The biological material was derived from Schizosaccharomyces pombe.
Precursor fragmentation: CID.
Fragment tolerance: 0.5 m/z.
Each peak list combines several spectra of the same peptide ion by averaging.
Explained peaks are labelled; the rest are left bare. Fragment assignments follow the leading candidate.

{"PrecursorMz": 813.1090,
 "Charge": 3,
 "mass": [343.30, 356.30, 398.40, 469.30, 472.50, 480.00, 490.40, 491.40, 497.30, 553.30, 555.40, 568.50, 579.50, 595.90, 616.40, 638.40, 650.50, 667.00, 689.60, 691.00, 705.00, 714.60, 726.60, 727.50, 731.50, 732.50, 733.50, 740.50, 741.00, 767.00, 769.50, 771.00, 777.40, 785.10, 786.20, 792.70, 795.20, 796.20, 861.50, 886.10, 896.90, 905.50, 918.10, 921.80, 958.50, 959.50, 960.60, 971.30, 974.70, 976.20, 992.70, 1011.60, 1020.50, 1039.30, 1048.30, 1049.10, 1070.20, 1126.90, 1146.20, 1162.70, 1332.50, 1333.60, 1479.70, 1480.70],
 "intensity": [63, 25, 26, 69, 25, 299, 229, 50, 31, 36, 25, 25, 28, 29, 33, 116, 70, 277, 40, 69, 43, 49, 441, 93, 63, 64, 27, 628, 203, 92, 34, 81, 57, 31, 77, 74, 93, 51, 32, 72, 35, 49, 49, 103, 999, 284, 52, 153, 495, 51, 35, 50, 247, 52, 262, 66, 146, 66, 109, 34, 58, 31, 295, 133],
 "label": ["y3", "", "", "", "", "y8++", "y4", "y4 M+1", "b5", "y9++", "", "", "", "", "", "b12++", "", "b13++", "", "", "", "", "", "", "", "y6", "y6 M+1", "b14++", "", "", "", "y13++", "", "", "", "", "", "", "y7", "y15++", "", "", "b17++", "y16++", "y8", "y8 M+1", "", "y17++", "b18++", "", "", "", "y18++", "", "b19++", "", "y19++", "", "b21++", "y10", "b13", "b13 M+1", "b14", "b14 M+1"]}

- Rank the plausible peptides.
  {"ANLVVVAETLQHGFPEELFPVK": "99%"}

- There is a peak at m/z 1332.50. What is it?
  You are looking at b13 at m/z 1332.50, which corresponds to the first 13 residues (ANLVVVAETLQHG), charge 1+.